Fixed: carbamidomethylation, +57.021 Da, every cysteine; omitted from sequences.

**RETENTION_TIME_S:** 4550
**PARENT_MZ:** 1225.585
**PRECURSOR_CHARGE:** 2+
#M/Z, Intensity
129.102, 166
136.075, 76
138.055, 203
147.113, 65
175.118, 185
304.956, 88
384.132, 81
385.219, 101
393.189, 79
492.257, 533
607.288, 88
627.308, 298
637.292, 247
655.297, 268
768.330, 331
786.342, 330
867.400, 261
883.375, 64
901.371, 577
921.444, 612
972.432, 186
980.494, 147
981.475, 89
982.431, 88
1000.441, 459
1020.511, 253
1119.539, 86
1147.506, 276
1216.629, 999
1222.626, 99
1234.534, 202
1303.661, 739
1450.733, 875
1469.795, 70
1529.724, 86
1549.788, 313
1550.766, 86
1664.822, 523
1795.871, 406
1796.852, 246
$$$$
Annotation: [(175.118, "y1 +R"), (393.189, "y3 +MS"), (492.257, "y4 +V"), (607.288, "y5 +D"), (921.444, "y9"), (1020.511, "y10 +V"), (1216.629, "y12 +PV"), (1303.661, "y13 +S"), (1450.733, "y14 +F"), (1549.788, "y15 +V"), (1664.822, "y16 +D"), (1795.871, "y17 +M"), (655.297, "b6"), (786.342, "b7 +M"), (901.371, "b8 +D"), (1000.441, "b9 +V"), (1147.506, "b10 +F"), (1234.534, "b11 +S"), (1529.724, "b14 +PVV"), (637.292, "b6-H2O"), (768.330, "b7-H2O"), (982.431, "b9-H2O"), (627.308, "a6"), (384.132, "int. HMD")]
First choice: LSETSHMDVFSPVVGSGIDVMSR, 99%
Modifications: none; Chemical formula: C104H168N28O36S2; Calculated monoisotopic mass: 2449.1617 Da; Intensity explained: 81%; Backbone bonds with an ion: 12 of 22; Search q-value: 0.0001

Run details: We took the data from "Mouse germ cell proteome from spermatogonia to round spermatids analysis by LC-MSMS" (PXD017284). Source species: Mus musculus. The protein sample was treated with trypsin for digestion. Instrument and fragmentation method: Q Exactive HF, HCD.